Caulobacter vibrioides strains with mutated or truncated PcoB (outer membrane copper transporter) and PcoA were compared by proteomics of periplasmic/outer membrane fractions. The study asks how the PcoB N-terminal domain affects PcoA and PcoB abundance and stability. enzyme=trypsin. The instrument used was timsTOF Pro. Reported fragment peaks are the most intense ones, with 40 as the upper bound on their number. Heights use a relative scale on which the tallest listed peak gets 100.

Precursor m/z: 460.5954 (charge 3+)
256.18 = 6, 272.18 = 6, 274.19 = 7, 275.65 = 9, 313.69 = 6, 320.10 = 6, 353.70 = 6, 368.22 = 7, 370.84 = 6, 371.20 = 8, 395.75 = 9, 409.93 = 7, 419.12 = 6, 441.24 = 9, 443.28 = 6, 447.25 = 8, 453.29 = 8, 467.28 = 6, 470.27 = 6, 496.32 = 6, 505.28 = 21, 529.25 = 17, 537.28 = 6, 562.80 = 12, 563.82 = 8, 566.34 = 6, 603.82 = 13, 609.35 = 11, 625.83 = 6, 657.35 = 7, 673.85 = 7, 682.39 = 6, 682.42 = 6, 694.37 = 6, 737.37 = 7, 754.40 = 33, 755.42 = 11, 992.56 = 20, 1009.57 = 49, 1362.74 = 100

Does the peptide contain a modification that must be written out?
Yes. Modification(s): carbamidomethylation on C9.

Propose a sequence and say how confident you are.
VRDVRPKPC[Carbamidomethyl]PR 99%

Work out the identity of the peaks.
256.18 (b2) | 272.18 (y2) | 313.69 (b5++) | 353.70 (b6-NH3++) | 371.20 (b3) | 447.25 (y7-NH3++) | 470.27 (b4) | 529.25 (y4) | 562.80 (y9++) | 609.35 (b5-NH3) | 657.35 (y5) | 737.37 (y6-NH3) | 754.40 (y6) | 992.56 (y8-NH3) | 1009.57 (y8)

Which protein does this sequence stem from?
Stalk cross-band protein StpB (stpB, A0A0H3CAY8), residues 57 to 67.